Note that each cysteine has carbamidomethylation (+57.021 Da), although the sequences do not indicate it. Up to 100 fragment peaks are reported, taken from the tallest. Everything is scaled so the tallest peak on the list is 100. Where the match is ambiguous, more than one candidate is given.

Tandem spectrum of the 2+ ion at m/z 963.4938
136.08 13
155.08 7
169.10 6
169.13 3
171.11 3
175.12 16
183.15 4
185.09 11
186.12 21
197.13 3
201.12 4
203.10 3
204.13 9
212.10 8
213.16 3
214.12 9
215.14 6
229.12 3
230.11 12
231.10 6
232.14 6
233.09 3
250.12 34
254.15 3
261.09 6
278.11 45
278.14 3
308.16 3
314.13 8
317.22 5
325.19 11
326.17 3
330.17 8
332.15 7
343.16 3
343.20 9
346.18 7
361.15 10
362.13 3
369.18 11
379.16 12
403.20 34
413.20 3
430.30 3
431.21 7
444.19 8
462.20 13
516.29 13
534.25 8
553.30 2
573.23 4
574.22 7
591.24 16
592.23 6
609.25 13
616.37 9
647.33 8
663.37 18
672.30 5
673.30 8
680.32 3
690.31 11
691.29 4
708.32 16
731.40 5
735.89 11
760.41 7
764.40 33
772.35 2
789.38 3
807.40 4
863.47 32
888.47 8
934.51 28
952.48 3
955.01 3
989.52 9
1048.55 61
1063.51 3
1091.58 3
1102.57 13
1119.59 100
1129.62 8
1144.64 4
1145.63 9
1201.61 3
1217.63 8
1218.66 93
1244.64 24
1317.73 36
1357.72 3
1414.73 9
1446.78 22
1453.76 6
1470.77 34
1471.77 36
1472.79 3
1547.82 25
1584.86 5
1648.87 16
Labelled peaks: y(1)+ = 175.12, y(2)+ = 232.14, y(4)+ = 346.18, y(5)+ = 403.20, y(6)+ = 516.29, y(7)+ = 663.37, y(8)+ = 764.40, y(9)+ = 863.47, y(10)+ = 934.51, y(11)+ = 1048.55, y(12)+ = 1119.59, y(13)+ = 1218.66, y(14)+ = 1317.73, y(15)+ = 1446.78, y(16)+ = 1547.82, y(17)+ = 1648.87, b(2)+ = 278.11, b(3)+ = 379.16, b(5)+ = 609.25, b(6)+ = 708.32, b(7)+ = 807.40, b(10)+ = 1063.51, y(12)-NH3+ = 1102.57, b(2)-NH3+ = 261.09, b(3)-H2O+ = 361.15, b(3)-NH3+ = 362.13, b(4)-H2O+ = 462.20, b(5)-H2O+ = 591.24, b(5)-NH3+ = 592.23, b(6)-H2O+ = 690.31, b(6)-NH3+ = 691.29, b(7)-H2O+ = 789.38, a(2)+ = 250.12, a(6)+ = 680.32, int(VA) = 171.11, int(TT-H2O) = 185.09, int(VT) = 201.12, int(TT) = 203.10, int(EV) = 229.12, int(TE) = 231.10, int(TTE-H2O) = 314.13, int(TEV) = 330.17, int(TTE) = 332.15, int(TTEV) = 431.21, imm Y = 136.08
Assignment: NYTTEVVANAVTFLGGGGR (very strong, 99%)
PTMs: none | Formula: C84H132N24O28 | Calculated mass: 1924.9643 Da | Precursor mass error: +4.5 ppm | Intensity explained: 67% | Backbone bonds with an ion: 16 of 18 | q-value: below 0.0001 | Neutral mass: 1924.973 Da

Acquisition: The specimen is from Myxococcus xanthus DK 1622. The sample: strain: DK1622 derivative. Protease: trypsin. The instrument used was Q Exactive.